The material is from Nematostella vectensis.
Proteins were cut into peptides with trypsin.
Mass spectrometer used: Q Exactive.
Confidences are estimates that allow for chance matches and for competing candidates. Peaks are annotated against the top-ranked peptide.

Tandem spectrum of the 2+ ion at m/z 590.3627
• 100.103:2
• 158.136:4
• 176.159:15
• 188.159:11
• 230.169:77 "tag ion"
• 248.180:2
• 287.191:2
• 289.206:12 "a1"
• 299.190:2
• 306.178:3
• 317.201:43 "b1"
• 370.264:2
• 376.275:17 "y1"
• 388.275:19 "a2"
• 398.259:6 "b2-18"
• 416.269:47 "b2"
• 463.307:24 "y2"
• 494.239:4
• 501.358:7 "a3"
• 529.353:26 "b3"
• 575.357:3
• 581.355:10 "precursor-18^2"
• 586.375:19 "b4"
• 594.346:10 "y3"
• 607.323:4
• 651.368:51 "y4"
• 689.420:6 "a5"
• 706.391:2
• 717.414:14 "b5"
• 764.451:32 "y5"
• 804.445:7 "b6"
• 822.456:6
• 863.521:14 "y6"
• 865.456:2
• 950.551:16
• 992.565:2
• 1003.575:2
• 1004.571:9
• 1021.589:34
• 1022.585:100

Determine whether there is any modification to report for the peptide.
The answer is yes: a TMT 6/10/11-plex tag on the N-terminus and a TMT 6/10/11-plex tag on K7.

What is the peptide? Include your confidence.
[TMT6plex]-SVIGMSK[TMT6plex]
ID confidence: confident
Also possible: none in contention

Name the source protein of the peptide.
Sorting nexin-2 (NEMVEDRAFT_v1g134716, A7SW17), residues 84 to 90.

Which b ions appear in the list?
b1, b2, b3, b4, b5 and b6.

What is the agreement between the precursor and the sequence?
Theoretical m/z 590.3622; mass error +0.8 ppm.